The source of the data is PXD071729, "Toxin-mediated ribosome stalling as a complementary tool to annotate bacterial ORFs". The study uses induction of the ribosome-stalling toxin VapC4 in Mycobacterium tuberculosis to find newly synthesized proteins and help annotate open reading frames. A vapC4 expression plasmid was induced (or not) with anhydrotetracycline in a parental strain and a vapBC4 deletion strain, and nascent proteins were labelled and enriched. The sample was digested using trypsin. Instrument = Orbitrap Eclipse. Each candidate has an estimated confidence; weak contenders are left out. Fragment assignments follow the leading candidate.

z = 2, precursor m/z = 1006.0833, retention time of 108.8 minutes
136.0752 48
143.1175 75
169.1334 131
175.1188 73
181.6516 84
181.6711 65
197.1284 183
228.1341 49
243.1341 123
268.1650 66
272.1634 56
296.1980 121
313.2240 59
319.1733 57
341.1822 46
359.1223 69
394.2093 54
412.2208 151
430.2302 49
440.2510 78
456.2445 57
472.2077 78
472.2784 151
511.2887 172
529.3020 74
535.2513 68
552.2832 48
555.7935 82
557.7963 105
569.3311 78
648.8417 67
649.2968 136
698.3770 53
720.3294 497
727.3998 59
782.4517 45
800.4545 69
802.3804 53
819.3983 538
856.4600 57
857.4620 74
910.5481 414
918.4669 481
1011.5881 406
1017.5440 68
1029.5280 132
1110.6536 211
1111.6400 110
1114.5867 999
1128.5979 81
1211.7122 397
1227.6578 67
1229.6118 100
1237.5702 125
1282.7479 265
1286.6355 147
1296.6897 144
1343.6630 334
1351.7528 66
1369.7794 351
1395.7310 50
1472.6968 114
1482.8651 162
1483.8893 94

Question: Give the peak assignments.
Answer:
175.1188,y1+
268.1650,internal PAV
272.1634,b3+
412.2208,b5-H2O+
430.2302,b5+
511.2887,b6-H2O+
529.3020,b6+
800.4545,b9+
910.5481,y9+
1011.5881,y10+
1110.6536,y11+
1211.7122,y12+
1282.7479,y13+
1369.7794,y14+
1482.8651,y15+

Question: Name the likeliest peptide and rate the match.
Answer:
#1 TAVASVLSATVTPAVVANALR (0.99)